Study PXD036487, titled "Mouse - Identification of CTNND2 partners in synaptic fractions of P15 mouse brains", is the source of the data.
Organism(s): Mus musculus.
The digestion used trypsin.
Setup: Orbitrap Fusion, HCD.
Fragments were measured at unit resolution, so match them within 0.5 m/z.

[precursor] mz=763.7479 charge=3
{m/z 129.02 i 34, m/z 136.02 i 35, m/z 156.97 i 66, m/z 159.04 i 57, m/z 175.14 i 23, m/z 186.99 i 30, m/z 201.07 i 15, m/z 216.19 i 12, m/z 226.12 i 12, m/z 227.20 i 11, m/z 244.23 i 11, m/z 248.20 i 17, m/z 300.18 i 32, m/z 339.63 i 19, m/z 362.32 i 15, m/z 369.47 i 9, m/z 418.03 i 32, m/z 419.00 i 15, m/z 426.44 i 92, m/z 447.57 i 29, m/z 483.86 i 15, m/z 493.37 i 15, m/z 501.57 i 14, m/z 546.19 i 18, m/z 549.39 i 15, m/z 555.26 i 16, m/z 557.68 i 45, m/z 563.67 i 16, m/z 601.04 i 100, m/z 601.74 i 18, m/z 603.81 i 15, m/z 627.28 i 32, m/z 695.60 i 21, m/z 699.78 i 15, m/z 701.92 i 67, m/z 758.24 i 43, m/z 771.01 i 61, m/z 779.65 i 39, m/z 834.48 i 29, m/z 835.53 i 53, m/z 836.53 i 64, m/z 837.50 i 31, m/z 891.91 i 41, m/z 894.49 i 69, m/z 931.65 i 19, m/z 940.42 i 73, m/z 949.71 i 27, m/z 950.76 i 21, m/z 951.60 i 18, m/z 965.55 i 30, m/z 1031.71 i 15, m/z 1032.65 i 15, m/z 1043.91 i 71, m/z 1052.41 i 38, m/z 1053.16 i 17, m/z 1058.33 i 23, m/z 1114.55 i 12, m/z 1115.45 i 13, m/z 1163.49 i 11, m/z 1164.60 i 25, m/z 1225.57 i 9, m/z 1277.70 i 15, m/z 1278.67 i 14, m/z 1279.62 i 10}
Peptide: SVSTDELGPPGRLEGVPRPVAR
Confidence: 90%
Alternatives: none found
Modified residues: none; Calculated mass: 2288.2237 Da; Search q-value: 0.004; Neutral mass: 2288.222 Da; Order taken from the database: S1-V2, S3-D5, G8-E14, G15-V16, P17-A21
Fragment assignments: [(175.14, "y1"), (695.60, "y6"), (426.44, "y8++"), (779.65, "y15++"), (557.68, "y16+++"), (601.04, "y17+++"), (1052.41, "y20++"), (701.92, "y20+++"), (186.99, "b2"), (1058.33, "b21++"), (156.97, "y1-H2O"), (834.48, "y8-NH3"), (965.55, "b10-H2O"), (159.04, "a2")]